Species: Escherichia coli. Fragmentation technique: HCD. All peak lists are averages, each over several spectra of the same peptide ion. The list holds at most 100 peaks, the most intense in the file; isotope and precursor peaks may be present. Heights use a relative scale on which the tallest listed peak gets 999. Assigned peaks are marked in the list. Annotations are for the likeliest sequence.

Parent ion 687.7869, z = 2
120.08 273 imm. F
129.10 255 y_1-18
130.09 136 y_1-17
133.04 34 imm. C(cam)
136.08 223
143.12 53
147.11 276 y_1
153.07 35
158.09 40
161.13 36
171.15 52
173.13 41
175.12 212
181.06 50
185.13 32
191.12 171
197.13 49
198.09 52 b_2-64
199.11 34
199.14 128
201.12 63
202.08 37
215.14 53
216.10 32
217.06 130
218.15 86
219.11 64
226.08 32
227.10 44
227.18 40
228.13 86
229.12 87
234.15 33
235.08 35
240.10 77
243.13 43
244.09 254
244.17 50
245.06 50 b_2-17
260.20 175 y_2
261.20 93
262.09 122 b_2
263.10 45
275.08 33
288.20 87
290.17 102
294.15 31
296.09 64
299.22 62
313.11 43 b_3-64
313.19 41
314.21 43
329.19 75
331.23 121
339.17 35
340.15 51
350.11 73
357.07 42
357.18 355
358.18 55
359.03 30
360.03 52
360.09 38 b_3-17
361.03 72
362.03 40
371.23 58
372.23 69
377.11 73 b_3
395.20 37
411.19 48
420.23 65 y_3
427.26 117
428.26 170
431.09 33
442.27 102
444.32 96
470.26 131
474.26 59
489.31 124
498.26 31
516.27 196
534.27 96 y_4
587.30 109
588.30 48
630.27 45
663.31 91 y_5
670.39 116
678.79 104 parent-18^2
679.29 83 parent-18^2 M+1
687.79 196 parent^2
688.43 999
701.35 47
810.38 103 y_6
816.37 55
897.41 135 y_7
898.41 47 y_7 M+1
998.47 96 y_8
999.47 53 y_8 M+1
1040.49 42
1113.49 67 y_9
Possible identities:
- M[+15.9949]NDTSFENC[+57.0215]IK (very strong, 99%)
Mods: oxidation on M1 and carbamidomethylation on C9; Formula: C55H87N15O22S2; Intensity explained: 28%; Residues whose order the peaks leave open: M1-N2